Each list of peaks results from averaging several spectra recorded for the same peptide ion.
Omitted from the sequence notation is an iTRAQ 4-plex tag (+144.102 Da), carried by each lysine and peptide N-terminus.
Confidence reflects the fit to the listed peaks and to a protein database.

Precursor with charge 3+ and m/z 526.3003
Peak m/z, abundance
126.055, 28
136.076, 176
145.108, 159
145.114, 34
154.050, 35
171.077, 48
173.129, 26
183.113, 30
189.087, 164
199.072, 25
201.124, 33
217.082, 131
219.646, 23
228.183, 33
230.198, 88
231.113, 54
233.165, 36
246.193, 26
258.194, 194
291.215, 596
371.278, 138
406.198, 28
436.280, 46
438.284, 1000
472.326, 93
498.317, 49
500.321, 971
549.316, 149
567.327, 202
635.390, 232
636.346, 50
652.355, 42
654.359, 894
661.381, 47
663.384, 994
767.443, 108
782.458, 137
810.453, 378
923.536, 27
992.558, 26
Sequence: ILEYFISEFK
Estimated confidence: 0.99
Also possible: none in contention
Order not fixed by the main ion series: none
Matched peaks:
Y immonium 136.076
cleaved tag 145.108
internal IS-28 173.129
internal IS-18 183.113
internal SE-28 189.087
internal SE-18 199.072
internal IS 201.124
internal SE 217.082
y2^2+ 219.646
a1 230.198
b1 258.194
y1 291.215
b2 371.278
internal LEY 406.198
y2 438.284
a3 472.326
b3 500.321
y3-18 549.316
y3 567.327
a4 635.390
y4-18 636.346
y4 654.359
b4 663.384
y5 767.443
a5 782.458
b5 810.453
b6 923.536
b7-18 992.558

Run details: The sample was taken from Plasmodium falciparum. Which fragmentation method? HCD.